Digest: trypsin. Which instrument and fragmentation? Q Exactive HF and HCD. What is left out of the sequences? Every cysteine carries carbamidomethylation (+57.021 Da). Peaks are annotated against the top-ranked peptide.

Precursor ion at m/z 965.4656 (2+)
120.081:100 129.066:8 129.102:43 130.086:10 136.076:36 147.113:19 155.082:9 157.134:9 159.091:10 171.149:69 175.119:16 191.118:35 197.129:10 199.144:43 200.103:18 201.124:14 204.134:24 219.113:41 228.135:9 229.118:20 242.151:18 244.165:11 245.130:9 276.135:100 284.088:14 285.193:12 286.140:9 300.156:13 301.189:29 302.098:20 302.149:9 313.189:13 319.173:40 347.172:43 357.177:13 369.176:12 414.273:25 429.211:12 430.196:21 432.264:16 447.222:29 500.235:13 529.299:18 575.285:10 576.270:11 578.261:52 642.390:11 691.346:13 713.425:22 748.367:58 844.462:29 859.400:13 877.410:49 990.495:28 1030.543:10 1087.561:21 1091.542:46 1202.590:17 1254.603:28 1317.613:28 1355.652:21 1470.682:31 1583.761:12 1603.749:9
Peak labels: F immonium 120.081 | b3 276.135 | y7 748.367 | y5 578.261 | y8 877.410 | y10 1091.542 | y1-18 129.102 | b4 347.172 | b2 219.113 | Y immonium 136.076 | a2 191.118 | y13 1470.682 | y4 447.222 | y9 990.495 | y11 1254.603 | y2 204.134 | y12 1355.652 | y4-17 430.196 | internal-LD 229.118 | y1 147.113 | internal-AGA 200.103 | internal-GAL 242.151 | internal-LD-28 201.124 | y6 691.346 | internal-AGAL 313.189 | y8-18 859.400 | internal-ALD 300.156 | internal-GALD 357.177 | y4-18 429.211 | y14 1583.761 | b6 575.285 | y1-17 130.086 | internal-LM 245.130 | internal-AG 129.066
Top hit: FAGALDTYTIEGLMQDGK, 99%
Modifications: none
Calculated monoisotopic mass: 1928.9190 Da
Precursor neutral mass: 1928.917 Da
Residues whose order the peaks leave open: F1-A2, Q15-D16